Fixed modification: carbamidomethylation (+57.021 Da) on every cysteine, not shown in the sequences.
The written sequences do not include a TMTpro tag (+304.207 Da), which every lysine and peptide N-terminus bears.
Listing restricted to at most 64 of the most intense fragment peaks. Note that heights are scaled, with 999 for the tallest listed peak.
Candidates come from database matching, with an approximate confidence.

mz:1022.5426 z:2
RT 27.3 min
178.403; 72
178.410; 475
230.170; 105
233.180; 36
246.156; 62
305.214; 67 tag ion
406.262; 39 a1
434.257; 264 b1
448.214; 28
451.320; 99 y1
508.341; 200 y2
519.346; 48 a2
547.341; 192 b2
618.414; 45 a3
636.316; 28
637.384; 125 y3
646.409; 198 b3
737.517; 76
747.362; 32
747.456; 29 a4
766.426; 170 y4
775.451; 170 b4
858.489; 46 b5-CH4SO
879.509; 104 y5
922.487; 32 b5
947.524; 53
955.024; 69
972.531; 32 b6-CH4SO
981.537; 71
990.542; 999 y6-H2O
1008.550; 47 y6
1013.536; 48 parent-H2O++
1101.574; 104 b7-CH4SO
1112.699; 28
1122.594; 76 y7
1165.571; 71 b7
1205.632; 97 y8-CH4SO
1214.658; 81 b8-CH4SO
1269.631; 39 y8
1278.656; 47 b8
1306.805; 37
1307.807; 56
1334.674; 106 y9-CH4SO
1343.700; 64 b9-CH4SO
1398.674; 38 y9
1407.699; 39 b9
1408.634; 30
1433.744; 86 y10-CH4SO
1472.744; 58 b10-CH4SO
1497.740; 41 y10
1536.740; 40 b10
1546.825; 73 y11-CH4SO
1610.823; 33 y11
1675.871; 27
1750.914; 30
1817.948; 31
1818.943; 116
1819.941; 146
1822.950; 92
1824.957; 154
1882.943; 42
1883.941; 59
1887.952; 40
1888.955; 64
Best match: EIVEM[+15.9949]NEIEEGK
Confidence: firm, 99%
Lower-ranked matches: none
Mods: oxidation on M5
Elemental formula: C75[13C]14H148N16[15N]4O31S
Theoretical neutral mass: 2043.0691 Da
Precursor error: +0.7 ppm
Cleavages seen: 11 of 11
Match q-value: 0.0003
Measured neutral mass: 2043.071 Da
Order taken from the database: none
Likely interfering peptide: SEDFGVNEDLADSDAR (2+, m/z 1022.48): y2 246.156, y4 448.214, b3 636.316, y7 747.362, y13 1408.634

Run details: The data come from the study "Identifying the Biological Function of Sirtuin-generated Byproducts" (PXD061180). The sample was sourced from Homo sapiens. Sample conditions: strain: HCT116; material: cell lysate; extract: soluble fraction after 48-58 °C heat gradient; multiplexed treatments: water control, O-acetyl-ADP-ribose, ADP-ribose, nicotinamide, NAD, AMP (1 mM each). Protein digestion was performed with trypsin. Mass spectrometer: Orbitrap Fusion Lumos. Fragmentation method: HCD.